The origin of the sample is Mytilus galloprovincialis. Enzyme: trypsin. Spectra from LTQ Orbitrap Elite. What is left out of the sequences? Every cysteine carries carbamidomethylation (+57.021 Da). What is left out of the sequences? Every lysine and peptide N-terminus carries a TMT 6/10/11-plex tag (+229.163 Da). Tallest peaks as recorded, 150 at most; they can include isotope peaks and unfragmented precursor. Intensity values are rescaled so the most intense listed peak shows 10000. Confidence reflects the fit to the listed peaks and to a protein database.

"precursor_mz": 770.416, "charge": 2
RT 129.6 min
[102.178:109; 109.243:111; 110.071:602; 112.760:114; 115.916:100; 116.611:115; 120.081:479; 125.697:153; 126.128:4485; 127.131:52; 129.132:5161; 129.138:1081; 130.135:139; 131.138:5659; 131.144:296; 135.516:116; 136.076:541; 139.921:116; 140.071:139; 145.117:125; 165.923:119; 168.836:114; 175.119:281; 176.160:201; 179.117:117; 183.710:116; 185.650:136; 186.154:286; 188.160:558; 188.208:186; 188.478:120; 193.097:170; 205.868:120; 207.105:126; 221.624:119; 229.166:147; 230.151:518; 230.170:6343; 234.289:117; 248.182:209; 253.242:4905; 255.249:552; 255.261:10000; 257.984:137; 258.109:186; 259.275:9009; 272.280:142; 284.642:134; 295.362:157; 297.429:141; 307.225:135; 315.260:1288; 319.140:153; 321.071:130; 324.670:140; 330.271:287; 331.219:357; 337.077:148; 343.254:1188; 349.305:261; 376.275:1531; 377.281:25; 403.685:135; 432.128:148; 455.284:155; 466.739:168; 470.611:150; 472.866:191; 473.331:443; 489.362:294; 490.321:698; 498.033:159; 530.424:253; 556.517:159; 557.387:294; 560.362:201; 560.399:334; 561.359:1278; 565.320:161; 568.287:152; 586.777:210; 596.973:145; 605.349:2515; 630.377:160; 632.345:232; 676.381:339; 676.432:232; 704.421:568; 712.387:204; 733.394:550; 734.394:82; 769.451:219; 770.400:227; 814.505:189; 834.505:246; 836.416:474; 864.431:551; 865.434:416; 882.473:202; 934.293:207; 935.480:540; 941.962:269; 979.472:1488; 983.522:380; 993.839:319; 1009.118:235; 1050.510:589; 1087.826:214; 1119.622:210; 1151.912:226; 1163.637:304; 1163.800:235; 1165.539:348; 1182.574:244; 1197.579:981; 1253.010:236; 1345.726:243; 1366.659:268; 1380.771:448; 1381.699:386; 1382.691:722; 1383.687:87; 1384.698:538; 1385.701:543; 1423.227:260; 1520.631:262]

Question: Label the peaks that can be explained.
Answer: y1 +K (376.275), y3 +AN (561.359), y4 +D (676.381), y5 +C (836.416), y6 +V (935.480), y8 +FD (1197.579), b1 +I (343.254), b2 +F (490.321), b3 +D (605.349), b4 +V (704.421), b6 +CD (979.472), b7 +A (1050.510), a1 (315.260), F immonium (120.081), whole tag (230.170), reporter ion (126.128), reporter ion (127.131), reporter ion (129.132), reporter ion (129.138), reporter ion (130.135), reporter ion (131.138), reporter ion (131.144), y1 M+1 (377.281)

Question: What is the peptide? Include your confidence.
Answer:
1. IFDVCDANK (very high)

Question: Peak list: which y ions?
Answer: y1, y3, y4, y5, y6 and y8.